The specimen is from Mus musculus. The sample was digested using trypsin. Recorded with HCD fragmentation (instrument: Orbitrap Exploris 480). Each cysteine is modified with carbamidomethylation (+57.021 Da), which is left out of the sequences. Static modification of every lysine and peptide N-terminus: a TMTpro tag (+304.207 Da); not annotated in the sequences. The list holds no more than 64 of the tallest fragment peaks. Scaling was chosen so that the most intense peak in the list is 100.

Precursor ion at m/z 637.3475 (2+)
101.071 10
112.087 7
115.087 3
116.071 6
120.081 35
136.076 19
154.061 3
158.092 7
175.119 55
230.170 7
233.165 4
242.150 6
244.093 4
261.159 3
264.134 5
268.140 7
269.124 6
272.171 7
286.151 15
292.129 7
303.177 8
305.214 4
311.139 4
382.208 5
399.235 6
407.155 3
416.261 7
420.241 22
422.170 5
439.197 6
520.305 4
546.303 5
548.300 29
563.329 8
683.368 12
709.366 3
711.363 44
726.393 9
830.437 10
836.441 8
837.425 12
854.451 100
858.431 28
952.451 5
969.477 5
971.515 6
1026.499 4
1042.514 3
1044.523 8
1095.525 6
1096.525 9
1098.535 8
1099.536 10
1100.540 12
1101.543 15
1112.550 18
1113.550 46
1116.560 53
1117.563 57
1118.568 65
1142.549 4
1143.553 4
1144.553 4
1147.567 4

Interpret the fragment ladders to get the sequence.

For precursor m/z 637.3475 and charge 2+: neutral mass 1272.680 Da.

The y ions, taken from the C-terminus, build up from water plus a proton (19.018):
y1 175.119: +156.101 = R
y2 303.177: +128.058 = Q
y3 416.261: +113.084 = L/I
y4 563.329: +147.068 = F
y5 726.393: +163.064 = Y
y6 854.451: +128.058 = Q
Step from the final y ion to the whole peptide (MH+): 419.24 = D with the terminal +304.21

b series read N-terminus first; origin at a proton (1.007):
b1 420.241: +419.234 = D with the terminal +304.21
b2 548.300: +128.059 = Q
b3 711.363: +163.063 = Y
b4 858.431: +147.068 = F
b5 971.515: +113.084 = L/I
The gap from the last b ion to the whole peptide (MH+, less water) is 284.16, which corresponds to perhaps Q + R (order unknown)

matched_peptide = DQYFLQR; calculated_mass = 1272.679 Da. The ladders do not distinguish L from I.

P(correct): 0.99
Peaks accounted for: 175.119 y1 +R, 303.177 y2 +Q, 416.261 y3 +L, 563.329 y4 +F, 726.393 y5 +Y, 854.451 y6 +Q, 420.241 b1 +D, 548.300 b2 +Q, 711.363 b3 +Y, 858.431 b4 +F, 971.515 b5 +L, 158.092 y1-NH3, 286.151 y2-NH3, 399.235 y3-NH3, 546.303 y4-NH3, 709.366 y5-NH3, 837.425 y6-NH3, 520.305 a2, 683.368 a3, 830.437 a4, 233.165 internal FL-CO, 242.150 internal LQ, 261.159 internal FL, 264.134 internal QY-CO, 292.129 internal QY, 311.139 internal YF, 439.197 internal QYF, 101.071 imm(Q), 112.087 imm(R-NH3), 120.081 imm(F), 136.076 imm(Y), 305.214 whole tag